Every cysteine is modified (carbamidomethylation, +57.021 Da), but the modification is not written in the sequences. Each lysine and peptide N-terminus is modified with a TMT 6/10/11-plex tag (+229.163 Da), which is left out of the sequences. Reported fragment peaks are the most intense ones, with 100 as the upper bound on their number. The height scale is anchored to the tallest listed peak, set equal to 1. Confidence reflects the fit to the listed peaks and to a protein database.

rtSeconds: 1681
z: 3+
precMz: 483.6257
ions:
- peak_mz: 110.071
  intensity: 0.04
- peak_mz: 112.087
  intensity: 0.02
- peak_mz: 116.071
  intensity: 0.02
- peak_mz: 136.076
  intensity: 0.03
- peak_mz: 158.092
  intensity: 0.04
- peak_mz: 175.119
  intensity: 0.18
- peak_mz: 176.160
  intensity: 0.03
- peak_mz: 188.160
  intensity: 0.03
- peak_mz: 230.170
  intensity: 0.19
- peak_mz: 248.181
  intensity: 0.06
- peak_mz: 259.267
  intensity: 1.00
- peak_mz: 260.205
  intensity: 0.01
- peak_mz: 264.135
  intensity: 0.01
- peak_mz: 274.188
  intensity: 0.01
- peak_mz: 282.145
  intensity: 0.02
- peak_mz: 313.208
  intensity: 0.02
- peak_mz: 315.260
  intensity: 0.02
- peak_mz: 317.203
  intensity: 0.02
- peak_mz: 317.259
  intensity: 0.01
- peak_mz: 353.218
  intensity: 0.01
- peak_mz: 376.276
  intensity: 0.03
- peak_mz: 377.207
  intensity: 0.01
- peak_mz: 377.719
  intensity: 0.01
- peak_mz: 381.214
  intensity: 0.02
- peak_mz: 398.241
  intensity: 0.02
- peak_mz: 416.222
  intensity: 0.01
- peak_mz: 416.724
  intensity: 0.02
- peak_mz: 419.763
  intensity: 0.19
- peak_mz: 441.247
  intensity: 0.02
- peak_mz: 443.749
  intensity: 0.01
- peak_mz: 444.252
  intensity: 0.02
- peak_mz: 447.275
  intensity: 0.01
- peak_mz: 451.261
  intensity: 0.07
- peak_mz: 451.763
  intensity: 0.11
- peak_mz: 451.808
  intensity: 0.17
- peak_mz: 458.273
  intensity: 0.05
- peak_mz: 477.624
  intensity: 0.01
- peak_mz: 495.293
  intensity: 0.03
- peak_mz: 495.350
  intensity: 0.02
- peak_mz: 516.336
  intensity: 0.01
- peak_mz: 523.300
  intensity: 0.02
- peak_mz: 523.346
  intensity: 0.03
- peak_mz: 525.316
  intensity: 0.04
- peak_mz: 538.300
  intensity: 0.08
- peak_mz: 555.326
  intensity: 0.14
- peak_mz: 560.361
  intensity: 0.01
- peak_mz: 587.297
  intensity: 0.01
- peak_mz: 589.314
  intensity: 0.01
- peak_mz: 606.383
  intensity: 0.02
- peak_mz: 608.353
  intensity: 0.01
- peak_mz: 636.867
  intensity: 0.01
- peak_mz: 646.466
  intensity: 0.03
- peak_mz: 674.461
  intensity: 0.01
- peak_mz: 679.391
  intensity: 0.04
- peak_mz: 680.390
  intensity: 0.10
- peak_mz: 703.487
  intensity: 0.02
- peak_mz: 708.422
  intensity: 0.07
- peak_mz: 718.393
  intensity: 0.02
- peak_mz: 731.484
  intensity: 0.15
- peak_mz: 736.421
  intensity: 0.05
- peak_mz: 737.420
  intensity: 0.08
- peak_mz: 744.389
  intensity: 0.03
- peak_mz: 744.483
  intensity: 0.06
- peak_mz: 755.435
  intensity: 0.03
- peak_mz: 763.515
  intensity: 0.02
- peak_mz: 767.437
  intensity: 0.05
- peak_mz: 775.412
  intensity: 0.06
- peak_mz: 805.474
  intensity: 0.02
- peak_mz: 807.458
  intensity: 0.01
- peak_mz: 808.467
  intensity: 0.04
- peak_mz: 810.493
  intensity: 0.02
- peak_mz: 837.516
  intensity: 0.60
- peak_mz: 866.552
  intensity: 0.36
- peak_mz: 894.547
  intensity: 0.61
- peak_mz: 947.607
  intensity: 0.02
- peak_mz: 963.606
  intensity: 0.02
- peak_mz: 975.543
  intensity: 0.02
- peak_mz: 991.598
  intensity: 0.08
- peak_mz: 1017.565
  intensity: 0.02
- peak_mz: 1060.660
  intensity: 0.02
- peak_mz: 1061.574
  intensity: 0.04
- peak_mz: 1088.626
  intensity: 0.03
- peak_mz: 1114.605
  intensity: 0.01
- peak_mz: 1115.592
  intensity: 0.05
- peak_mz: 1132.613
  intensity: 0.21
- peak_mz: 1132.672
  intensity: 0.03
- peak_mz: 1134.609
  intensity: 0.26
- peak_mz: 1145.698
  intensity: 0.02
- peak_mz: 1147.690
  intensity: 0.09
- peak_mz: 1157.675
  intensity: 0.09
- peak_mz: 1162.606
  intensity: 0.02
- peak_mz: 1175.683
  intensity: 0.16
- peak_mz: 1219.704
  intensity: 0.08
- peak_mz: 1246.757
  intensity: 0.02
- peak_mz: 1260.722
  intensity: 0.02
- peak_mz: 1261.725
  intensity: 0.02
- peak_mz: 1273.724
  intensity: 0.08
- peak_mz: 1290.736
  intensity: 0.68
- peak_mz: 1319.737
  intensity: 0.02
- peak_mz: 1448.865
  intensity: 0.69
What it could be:
1) SKGYPPSVR (high)
Theoretical neutral mass: 1447.8553 Da
Explained intensity: 39%
Backbone bonds with an ion: 7 of 8
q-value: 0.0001
Protein: LexA repressor (lexA, P31080)
Position in protein: 21-29
Species: Bacillus subtilis
Neutral mass: 1447.855 Da
Ions assigned: 175.119 [y1 +R]; 274.188 [y2 +V]; 458.273 [y4 +PS]; 555.326 [y5 +P]; 718.393 [y6 +Y]; 775.412 [y7 +G]; 1132.672 [y8 +K]; 317.203 [b1 +S]; 674.461 [b2 +K]; 731.484 [b3 +G]; 894.547 [b4 +Y]; 991.598 [b5 +P]; 1175.683 [b7 +PS]; 158.092 [y1-NH3]; 441.247 [y4-NH3]; 538.300 [y5-NH3]; 1157.675 [b7-H2O]; 646.466 [a2]; 703.487 [a3]; 866.552 [a4]; 963.606 [a5]; 1147.690 [a7]; 477.624 [p-H2O+++]; 1448.865 [p]; 264.135 [int(PPS-H2O)]; 282.145 [int(PPS)]; 381.214 [int(PPSV)]; 112.087 [Imm-R-NH3]; 136.076 [Imm-Y]; 230.170 [tag ion]

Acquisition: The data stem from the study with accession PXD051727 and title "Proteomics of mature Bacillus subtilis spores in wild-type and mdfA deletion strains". Source organism: Bacillus subtilis PY79. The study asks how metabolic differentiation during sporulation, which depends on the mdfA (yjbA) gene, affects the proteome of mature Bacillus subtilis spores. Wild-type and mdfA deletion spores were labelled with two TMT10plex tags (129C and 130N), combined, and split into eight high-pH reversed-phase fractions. Sample conditions: strain: PY79; material: mature spores; extract: high pH reversed-phase peptide fraction; fraction: 6. Proteins were proteolysed with trypsin. Spectra from Orbitrap Fusion.